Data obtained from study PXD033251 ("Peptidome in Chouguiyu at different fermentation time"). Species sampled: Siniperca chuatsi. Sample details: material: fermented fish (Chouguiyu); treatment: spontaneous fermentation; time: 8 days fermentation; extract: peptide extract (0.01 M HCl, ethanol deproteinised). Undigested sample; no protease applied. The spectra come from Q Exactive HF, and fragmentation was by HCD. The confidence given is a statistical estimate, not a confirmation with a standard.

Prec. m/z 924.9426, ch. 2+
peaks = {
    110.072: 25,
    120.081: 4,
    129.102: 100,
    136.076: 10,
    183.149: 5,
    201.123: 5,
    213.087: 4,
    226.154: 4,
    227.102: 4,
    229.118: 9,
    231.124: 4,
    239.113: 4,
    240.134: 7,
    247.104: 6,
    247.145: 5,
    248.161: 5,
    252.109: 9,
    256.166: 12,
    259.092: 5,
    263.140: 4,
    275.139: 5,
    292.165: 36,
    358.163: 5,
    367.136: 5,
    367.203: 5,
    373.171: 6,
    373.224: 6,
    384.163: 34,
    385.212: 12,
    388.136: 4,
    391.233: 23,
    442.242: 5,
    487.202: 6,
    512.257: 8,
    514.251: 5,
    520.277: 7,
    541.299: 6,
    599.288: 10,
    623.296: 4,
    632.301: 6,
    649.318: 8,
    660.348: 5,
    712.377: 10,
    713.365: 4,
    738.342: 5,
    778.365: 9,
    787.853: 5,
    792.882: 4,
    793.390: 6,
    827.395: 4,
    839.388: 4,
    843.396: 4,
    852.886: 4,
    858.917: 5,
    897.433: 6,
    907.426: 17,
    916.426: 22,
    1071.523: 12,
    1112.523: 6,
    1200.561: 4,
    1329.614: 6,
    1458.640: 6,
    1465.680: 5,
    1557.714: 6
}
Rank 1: YKVEEEFPDLSKHNN (confidence 99%)
Chemical formula: C82H121N21O28
Calculated mass: 1847.8690 Da
Observed mass: 1847.871 Da
Residues the ladder does not order: Y1-K2, F7-P8
Peak annotations: 110.072 imm. H, 120.081 imm. F, 136.076 imm. Y, 201.123 internal-LS, 213.087 internal-PD, 229.118 internal-VE, 247.104 y2, 252.109 internal-HN, 259.092 internal-EE, 275.139 b2-NH3, 292.165 b2, 358.163 internal-VEE, 367.136 y3-NH3, 373.224 b3-H2O, 384.163 y3, 388.136 internal-EEE, 391.233 b3, 487.202 internal-VEEE, 512.257 y4, 520.277 b4, 541.299 internal-PDLSK, 599.288 y5, 649.318 b5, 712.377 y6, 778.365 b6, 792.882 b13-H2O^2, 793.390 b13-H2O^2+i, 827.395 y7, 858.917 b14^2, 907.426 b7-H2O, 916.426 parent-NH3^2, 1071.523 y9, 1200.561 y10, 1329.614 y11, 1458.640 y12, 1557.714 y13